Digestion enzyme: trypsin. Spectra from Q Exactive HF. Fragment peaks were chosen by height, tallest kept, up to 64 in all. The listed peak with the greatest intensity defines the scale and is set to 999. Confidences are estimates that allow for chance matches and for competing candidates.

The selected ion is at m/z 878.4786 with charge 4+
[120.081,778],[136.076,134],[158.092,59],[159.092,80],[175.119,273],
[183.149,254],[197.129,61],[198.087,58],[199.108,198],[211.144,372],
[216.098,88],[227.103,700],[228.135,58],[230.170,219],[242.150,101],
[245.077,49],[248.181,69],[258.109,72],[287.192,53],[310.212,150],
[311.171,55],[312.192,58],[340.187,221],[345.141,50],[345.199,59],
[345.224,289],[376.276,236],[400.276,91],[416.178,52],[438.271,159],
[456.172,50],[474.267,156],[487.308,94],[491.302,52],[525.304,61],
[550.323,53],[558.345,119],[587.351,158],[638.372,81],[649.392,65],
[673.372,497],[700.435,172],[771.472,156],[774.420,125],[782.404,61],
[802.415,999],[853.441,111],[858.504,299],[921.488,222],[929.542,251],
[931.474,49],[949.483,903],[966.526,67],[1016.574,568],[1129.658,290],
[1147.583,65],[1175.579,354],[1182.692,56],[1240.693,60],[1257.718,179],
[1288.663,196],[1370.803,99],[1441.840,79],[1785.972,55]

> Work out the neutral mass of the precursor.
The value is 3509.885 Da, the product of (m/z − 1.00728) and 4.

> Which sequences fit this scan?
[TMT6plex]-GISADEFPELPLVQSQEALQLSASALIEGLR
Match probability: 0.99

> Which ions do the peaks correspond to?
Imm-F at 120.08, y1-NH3 at 158.09, y1 at 175.12, internal LP-CO at 183.15, internal QS-H2O at 198.09, internal PE-CO at 199.11, internal LP at 211.14, internal QS at 216.10, internal PE at 227.10, internal VQ at 228.14, intact tag at 230.17, internal LQ at 242.15, internal DE at 245.08, internal QE at 258.11, b1 at 287.19, internal PLV at 310.21, internal PEL at 340.19, internal SQE at 345.14, y3 at 345.22, b2 at 400.28, internal SQEA at 416.18, internal PLVQ at 438.27, y4 at 474.27, b3 at 487.31, internal PLVQS at 525.30, internal PELPL at 550.32, b4 at 558.35, y5 at 587.35, internal PELPLV at 649.39, b5 at 673.37, y6 at 700.44, y7 at 771.47, a6 at 774.42, b6 at 802.42, y8 at 858.50, a7 at 921.49, y9 at 929.54, b7-H2O at 931.47, b7 at 949.48, y10 at 1016.57, y11 at 1129.66, a9 at 1147.58, b9 at 1175.58, y12-NH3 at 1240.69, y12 at 1257.72, b10 at 1288.66, y13 at 1370.80, y14 at 1441.84, y17 at 1785.97

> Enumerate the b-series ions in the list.
b1, b2, b3, b4, b5, b6, b7, b9 and b10.